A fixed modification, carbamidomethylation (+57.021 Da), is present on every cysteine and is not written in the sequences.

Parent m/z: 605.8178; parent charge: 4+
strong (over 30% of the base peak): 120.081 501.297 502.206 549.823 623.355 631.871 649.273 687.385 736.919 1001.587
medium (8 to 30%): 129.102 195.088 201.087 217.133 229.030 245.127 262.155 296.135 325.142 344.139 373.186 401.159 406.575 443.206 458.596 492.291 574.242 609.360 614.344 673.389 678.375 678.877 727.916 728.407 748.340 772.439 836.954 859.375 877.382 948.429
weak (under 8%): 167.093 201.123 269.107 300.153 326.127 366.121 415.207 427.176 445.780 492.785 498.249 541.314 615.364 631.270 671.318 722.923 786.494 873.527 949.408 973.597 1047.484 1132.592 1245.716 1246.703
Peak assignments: 120.081 is imm F, 167.093 is int GH-CO, 195.088 is int GH, 201.087 is y4²⁺, 201.123 is int LS, 217.133 is int PF-CO, 245.127 is int PF, 269.107 is int HM, 296.135 is int TGH, 300.153 is int VAE, 325.142 is y6²⁺, 326.127 is y3-H2O, 344.139 is y3, 373.186 is int QPF, 401.159 is y4, 427.176 is int TGHM, 443.206 is int FTGH, 458.596 is b11³⁺, 492.291 is b8-H2O²⁺, 492.785 is b8-NH3²⁺, 501.297 is b8²⁺, 502.206 is y5, 541.314 is b9-NH3²⁺, 549.823 is b9²⁺, 614.344 is b10-H2O²⁺, 623.355 is b10²⁺, 631.270 is y6-H2O, 649.273 is y6, 678.375 is b11-H2O²⁺, 678.877 is b11-NH3²⁺, 687.385 is b11²⁺, 727.916 is b12-H2O²⁺, 728.407 is b12-NH3²⁺, 736.919 is b12²⁺, 748.340 is y7, 772.439 is b13²⁺, 786.494 is b6, 836.954 is b14²⁺, 859.375 is y8-H2O, 873.527 is b7, 877.382 is y8, 948.429 is y9, 973.597 is a8, 1001.587 is b8, 1047.484 is y10, 1245.716 is b10
Call: KIQRFLSQPFQVAEVFTGHMG
Confidence: firm, 99%
Formula: C111H170N30O29S
Calculated monoisotopic mass: 2419.2471 Da
Explained intensity: 82%
Cleavages seen: 13 of 20
Protein: ATP synthase F(1) complex subunit beta, mitochondrial (ATP5F1B, P06576)
Taxon: Homo sapiens
Observed mass: 2419.242 Da
Order not shown by the fragments: K1-L6, H19-G21

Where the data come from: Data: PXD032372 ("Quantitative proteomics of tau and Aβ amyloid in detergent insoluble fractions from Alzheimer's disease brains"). The origin of the sample is Homo sapiens. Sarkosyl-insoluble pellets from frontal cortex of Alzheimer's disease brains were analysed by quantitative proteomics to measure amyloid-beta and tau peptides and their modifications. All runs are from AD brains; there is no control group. The sample: material: frontal cortex; clinical group: Alzheimer's disease. Proteins were proteolysed with Lys-N. Instrument: Orbitrap Eclipse, HCD.